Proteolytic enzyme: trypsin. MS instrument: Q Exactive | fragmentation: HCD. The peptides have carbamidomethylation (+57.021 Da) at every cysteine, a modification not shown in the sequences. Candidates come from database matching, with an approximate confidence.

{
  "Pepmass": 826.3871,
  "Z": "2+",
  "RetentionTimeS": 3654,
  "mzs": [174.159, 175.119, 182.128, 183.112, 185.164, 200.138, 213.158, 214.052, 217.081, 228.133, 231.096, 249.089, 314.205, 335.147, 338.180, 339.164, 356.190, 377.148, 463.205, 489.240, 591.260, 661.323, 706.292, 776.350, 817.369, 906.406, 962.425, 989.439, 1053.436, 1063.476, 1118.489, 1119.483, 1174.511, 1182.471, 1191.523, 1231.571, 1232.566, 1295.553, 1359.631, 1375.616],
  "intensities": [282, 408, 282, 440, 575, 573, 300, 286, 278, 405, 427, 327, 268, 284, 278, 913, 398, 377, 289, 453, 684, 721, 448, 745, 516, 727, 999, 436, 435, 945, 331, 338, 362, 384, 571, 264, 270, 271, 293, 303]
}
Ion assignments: 175.119: y1 | 185.164: a2 | 213.158: b2 | 314.205: b3 | 377.148: TM(+15.99)Q internal | 489.240: y4 | 661.323: y6 | 776.350: y7 | 962.425: y8 | 1063.476: y9 | 1174.511: y10-NH3 | 1191.523: y10 | 1375.616: y12-CH4SO
Peptide matches:
1. LVTM(+15.99)QTWDTAGQER: confident, 99%
Modified residues: oxidation on M4
Chemical formula: C69H110N20O25S
Calculated mass: 1650.7672 Da
Error: -4.6 ppm
Bond coverage: 9 of 13
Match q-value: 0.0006
Observed mass: 1650.760 Da
Order not shown by the fragments: L1-V2, T9-A10, G11-E13